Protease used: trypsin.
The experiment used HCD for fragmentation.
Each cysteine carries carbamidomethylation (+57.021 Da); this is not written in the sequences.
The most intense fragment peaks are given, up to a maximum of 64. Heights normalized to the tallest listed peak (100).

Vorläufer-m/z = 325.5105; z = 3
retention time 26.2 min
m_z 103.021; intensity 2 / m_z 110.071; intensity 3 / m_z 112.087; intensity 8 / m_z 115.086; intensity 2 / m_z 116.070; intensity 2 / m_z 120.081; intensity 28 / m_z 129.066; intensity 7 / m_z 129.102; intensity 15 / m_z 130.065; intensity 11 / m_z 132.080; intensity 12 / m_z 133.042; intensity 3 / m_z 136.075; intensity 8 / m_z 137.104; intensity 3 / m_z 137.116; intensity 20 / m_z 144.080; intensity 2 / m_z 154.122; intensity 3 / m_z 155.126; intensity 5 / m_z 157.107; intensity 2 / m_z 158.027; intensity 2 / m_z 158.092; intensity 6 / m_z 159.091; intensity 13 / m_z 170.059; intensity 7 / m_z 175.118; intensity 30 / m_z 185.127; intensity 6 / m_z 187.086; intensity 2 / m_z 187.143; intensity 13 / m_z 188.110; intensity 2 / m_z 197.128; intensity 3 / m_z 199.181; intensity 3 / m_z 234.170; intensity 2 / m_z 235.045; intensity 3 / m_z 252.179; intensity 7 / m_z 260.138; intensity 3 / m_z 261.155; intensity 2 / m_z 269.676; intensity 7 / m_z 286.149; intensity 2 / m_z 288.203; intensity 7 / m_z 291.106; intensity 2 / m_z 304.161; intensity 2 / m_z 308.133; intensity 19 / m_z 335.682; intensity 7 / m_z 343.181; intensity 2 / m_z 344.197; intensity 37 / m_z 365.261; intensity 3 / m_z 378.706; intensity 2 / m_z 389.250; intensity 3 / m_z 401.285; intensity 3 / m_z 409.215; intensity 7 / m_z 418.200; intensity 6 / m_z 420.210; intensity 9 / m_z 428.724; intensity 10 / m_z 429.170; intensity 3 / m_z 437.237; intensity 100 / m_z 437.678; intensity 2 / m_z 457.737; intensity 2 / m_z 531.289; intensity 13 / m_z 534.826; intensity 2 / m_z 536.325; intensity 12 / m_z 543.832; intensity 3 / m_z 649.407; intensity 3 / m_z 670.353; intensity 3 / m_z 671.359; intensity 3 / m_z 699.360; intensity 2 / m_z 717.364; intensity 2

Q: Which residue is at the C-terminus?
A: Arginine, i.e. R.

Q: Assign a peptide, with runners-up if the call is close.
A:
#1 TWRLNER 0.99

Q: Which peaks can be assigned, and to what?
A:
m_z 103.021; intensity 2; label ? / m_z 110.071; intensity 3; label ? / m_z 112.087; intensity 8; label immonium R-NH3 / m_z 115.086; intensity 2; label ? / m_z 116.070; intensity 2; label ? / m_z 120.081; intensity 28; label ? / m_z 129.066; intensity 7; label ? / m_z 129.102; intensity 15; label ? / m_z 130.065; intensity 11; label ? / m_z 132.080; intensity 12; label ? / m_z 133.042; intensity 3; label ? / m_z 136.075; intensity 8; label ? / m_z 137.104; intensity 3; label ? / m_z 137.116; intensity 20; label ? / m_z 144.080; intensity 2; label ? / m_z 154.122; intensity 3; label ? / m_z 155.126; intensity 5; label ? / m_z 157.107; intensity 2; label y1-H2O / m_z 158.027; intensity 2; label ? / m_z 158.092; intensity 6; label y1-NH3 / m_z 159.091; intensity 13; label immonium W / m_z 170.059; intensity 7; label ? / m_z 175.118; intensity 30; label y1 / m_z 185.127; intensity 6; label ? / m_z 187.086; intensity 2; label ? / m_z 187.143; intensity 13; label ? / m_z 188.110; intensity 2; label ? / m_z 197.128; intensity 3; label ? / m_z 199.181; intensity 3; label ? / m_z 234.170; intensity 2; label ? / m_z 235.045; intensity 3; label ? / m_z 252.179; intensity 7; label ? / m_z 260.138; intensity 3; label a2 / m_z 261.155; intensity 2; label ? / m_z 269.676; intensity 7; label ? / m_z 286.149; intensity 2; label y2-H2O / m_z 288.203; intensity 7; label ? / m_z 291.106; intensity 2; label ? / m_z 304.161; intensity 2; label y2 / m_z 308.133; intensity 19; label ? / m_z 335.682; intensity 7; label y5-NH3^2+ / m_z 343.181; intensity 2; label ? / m_z 344.197; intensity 37; label y5^2+ / m_z 365.261; intensity 3; label ? / m_z 378.706; intensity 2; label ? / m_z 389.250; intensity 3; label ? / m_z 401.285; intensity 3; label ? / m_z 409.215; intensity 7; label ? / m_z 418.200; intensity 6; label y3 / m_z 420.210; intensity 9; label ? / m_z 428.724; intensity 10; label y6-NH3^2+ / m_z 429.170; intensity 3; label ? / m_z 437.237; intensity 100; label y6^2+ / m_z 437.678; intensity 2; label ? / m_z 457.737; intensity 2; label ? / m_z 531.289; intensity 13; label y4 / m_z 534.826; intensity 2; label ? / m_z 536.325; intensity 12; label ? / m_z 543.832; intensity 3; label ? / m_z 649.407; intensity 3; label ? / m_z 670.353; intensity 3; label ? / m_z 671.359; intensity 3; label b5 / m_z 699.360; intensity 2; label ? / m_z 717.364; intensity 2; label ?

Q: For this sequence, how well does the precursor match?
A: With a calculated m/z of 325.5104, the error comes to +0.3 ppm.

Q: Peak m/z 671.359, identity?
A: The peak at m/z 671.359 belongs to b5, i.e. the first 5 residues (TWRLN), charge 1+.

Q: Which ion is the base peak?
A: m/z 437.237 is y6^2+: the last 6 residues (WRLNER), charge 2+.

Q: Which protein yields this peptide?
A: Phosphoglycerate mutase 2 (PGAM2, P15259), residues 84 to 90; number of other genes with the same peptide: 2.